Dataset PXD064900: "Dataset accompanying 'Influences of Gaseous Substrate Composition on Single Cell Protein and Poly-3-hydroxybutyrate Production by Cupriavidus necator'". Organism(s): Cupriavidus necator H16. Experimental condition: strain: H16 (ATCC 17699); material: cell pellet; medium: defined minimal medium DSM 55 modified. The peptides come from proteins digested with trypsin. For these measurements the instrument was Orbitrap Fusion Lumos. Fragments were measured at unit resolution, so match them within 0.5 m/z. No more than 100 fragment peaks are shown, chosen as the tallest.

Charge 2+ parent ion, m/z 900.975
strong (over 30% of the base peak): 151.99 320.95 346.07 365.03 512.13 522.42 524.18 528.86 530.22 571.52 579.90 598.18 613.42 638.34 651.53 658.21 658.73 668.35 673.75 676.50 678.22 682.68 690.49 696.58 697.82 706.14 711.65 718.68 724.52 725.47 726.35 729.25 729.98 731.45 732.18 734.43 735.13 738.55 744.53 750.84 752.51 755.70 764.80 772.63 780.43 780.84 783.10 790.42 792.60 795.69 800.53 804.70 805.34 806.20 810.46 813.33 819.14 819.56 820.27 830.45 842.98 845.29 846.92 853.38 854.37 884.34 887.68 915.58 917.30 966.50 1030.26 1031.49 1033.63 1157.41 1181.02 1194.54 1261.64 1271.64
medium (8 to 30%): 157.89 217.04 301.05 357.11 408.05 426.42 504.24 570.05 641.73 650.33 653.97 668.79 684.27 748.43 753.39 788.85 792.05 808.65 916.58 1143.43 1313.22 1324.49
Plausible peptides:
#1 SEELAQLIAGEVGM(ox)PIK (probable, 90%)
Chemical formula: C78H133N19O27S; Backbone bonds with an ion: 8 of 16; Order not shown by the fragments: S1-E2, L4-A5, A9-G13, P15-K17
Fragment matches: 658.21 (b6); 917.30 (y9); 346.07 (b3); 1030.26 (y10); 1271.64 (y12); 512.13 (b5-18); 884.34 (b8); 530.22 (b5); 357.11 (y3); 504.24 (y4); 217.04 (b2); 1143.43 (y11)